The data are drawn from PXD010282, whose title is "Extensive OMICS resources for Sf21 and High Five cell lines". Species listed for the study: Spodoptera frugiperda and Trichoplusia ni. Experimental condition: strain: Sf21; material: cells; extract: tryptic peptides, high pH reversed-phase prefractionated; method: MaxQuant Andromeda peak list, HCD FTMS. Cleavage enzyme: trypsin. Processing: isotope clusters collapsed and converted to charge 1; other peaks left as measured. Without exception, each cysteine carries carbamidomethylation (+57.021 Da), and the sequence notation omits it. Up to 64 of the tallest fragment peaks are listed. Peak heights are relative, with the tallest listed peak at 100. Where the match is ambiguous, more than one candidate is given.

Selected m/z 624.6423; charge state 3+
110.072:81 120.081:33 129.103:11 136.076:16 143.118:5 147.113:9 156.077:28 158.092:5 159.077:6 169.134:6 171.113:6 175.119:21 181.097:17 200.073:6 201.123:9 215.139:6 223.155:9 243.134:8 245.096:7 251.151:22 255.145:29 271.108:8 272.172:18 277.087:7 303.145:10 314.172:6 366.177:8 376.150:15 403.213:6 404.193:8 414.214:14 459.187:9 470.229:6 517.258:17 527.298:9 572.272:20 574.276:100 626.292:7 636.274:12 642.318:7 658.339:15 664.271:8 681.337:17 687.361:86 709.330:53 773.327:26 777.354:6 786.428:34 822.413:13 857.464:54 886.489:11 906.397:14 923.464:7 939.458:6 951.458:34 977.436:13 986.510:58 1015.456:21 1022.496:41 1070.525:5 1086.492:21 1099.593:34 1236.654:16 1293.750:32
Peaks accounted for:
175.119	y1 +R
272.172	y2 +P
403.213	y3 +M
517.258	y4 +N
574.276	y5 +G
687.361	y6 +L
786.428	y7 +V
857.464	y8 +A
986.510	y9 +E
1099.593	y10 +L
1236.654	y11 +H
245.096	b2 +M[Oxidation]P
636.274	b5 +YDL
773.327	b6 +H
1015.456	b8 +LE
1086.492	b9 +A
158.092	y1-NH3
255.145	y2-NH3
181.097	b2-CH4SO
459.187	b4-CH4SO
572.272	b5-CH4SO
709.330	b6-CH4SO
822.413	b7-CH4SO
951.458	b8-CH4SO
1022.496	b9-CH4SO
143.118	int. AV-CO
171.113	int. AV
215.139	int. LE-CO
223.155	int. LH-CO
243.134	int. LE
251.151	int. LH
314.172	int. LEA
366.177	int. DLH
376.150	int. PYD
626.292	int. PYDLH
110.072	imm(H)
136.076	imm(Y)
Interpretation: M[Oxidation]PYDLHLEAVLGNMPR
Confidence: confident
Calculated monoisotopic mass: 1870.9070 Da; Precursor error: -1.0 ppm; Explained intensity: 75%; Cleavages seen: 12 of 15; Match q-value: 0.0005; Precursor neutral mass: 1870.905 Da